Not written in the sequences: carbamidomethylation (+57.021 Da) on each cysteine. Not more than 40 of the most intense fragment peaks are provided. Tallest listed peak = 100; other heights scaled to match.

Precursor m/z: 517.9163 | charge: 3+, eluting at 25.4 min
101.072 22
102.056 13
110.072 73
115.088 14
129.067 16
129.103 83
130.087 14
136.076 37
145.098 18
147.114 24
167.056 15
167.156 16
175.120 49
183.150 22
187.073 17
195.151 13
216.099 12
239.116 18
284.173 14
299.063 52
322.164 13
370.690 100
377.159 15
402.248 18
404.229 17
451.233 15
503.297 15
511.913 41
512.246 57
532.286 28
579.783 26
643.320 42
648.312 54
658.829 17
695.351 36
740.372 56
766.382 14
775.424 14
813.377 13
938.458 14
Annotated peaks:
| m/z | ion |
|---|---|
| 175.120 | y1 |
| 404.229 | y3 |
| 532.286 | y4 |
| 695.351 | y5 |
| 766.382 | y6 |
| 579.783 | y9++ |
| 648.312 | y10++ |
| 239.116 | b2-H2O |
| 377.159 | b3-NH3 |
| 101.072 | a1 |
| 511.913 | prec-H2O+++ |
| 512.246 | prec-NH3+++ |
| 110.072 | immonium H |
| 136.076 | immonium Y |
Possible peptides:
* QQHQELAYQTQR with a sodium ion in place of a proton (+21.982 Da) (unlocalised) - 0.90
Observed mass: 1550.727 Da

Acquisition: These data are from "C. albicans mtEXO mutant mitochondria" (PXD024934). The sample derives from Candida albicans. The sample: material: isolated mitochondria; extract: FASP trypsin digest. The protease here was trypsin. Mass spectrometer LTQ Orbitrap Elite, fragmentation HCD.